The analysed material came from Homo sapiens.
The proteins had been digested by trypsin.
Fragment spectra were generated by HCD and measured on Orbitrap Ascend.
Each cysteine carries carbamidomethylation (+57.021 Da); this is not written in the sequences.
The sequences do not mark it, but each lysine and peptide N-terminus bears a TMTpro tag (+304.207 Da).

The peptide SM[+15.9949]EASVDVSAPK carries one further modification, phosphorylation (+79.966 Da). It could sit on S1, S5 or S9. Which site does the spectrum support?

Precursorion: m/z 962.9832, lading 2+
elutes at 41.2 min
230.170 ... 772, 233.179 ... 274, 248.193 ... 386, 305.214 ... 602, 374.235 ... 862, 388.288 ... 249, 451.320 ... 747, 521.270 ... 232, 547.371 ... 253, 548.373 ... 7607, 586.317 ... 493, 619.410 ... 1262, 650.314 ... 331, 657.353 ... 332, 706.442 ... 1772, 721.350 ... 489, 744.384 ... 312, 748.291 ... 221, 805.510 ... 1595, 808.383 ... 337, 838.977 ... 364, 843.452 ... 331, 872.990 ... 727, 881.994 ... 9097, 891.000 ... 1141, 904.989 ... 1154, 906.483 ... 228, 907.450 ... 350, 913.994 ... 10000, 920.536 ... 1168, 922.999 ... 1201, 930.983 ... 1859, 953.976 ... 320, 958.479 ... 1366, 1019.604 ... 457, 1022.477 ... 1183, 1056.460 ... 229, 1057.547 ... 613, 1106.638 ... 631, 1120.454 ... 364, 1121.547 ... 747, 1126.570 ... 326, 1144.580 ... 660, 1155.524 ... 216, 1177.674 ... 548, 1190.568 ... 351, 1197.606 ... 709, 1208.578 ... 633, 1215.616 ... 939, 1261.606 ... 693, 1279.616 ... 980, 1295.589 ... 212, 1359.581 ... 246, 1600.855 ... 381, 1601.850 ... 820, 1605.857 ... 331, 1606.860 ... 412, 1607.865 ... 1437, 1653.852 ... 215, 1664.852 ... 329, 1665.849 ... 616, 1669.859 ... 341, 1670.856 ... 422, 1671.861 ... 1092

The modified site is S1, giving S[+79.9663]M[+15.9949]EASVDVSAPK. The observation of b3 at 748.291, y8 at 1106.638 and y9 at 1177.674 is consistent with S1 and inconsistent with S5. y4 at 706.442, y5 at 805.510 and y6 at 920.536 can be explained by S1 but not by S9.

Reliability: 99%
Peak identities: 451.32 [y1] | 548.37 [y2] | 619.41 [y3] | 706.44 [y4] | 805.51 [y5] | 920.54 [y6] | 1019.60 [y7] | 1106.64 [y8] | 1177.67 [y9] | 748.29 [b3] | 1120.45 [b7] | 521.27 [b2-98] | 650.31 [b3-98] | 721.35 [b4-98] | 808.38 [b5-98] | 907.45 [b6-98] | 1022.48 [b7-98] | 1056.46 [b7-64] | 1121.55 [b8-98] | 1155.52 [b8-64] | 1208.58 [b9-98] | 1279.62 [b10-98] | 1359.58 [b10-18] | 913.99 [parent-98(2+)] | 930.98 [parent-64(2+)] | 953.98 [parent-18(2+)] | 305.21 [cleaved tag]